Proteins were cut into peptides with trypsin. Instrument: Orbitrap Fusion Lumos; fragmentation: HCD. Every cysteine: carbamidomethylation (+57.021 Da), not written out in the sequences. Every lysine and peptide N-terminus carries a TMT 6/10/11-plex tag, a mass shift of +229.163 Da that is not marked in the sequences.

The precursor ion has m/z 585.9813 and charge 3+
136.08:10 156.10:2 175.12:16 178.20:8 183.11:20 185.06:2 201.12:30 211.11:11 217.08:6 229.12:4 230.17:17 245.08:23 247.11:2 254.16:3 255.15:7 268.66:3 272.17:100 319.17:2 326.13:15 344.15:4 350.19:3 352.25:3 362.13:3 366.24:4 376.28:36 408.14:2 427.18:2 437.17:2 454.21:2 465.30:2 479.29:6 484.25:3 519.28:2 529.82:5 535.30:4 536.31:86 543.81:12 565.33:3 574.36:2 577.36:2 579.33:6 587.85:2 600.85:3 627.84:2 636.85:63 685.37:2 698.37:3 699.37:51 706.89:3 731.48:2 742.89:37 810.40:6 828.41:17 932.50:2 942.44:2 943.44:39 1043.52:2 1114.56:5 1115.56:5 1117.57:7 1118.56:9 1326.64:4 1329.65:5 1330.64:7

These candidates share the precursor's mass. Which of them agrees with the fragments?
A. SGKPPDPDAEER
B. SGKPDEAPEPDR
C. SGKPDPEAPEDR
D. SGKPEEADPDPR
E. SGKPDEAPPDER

Candidate D: SGKPEEADPDPR. Match counts for b and y ions: 3 for A, 4 for B, 3 for C, 11 for D and 3 for E.

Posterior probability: 0.99
Fragment matches:
y1: 175.12
whole tag: 230.17
y2-H2O: 254.16
y2-NH3: 255.15
y2: 272.17
b3^2+: 366.24
PEEA internal: 427.18
b5^2+: 479.29
y4: 484.25
b6-NH3^2+: 535.30
b6^2+: 543.81
b7^2+: 579.33
b8-H2O^2+: 627.84
b8^2+: 636.85
b9^2+: 685.37
b3: 731.48
b10^2+: 742.89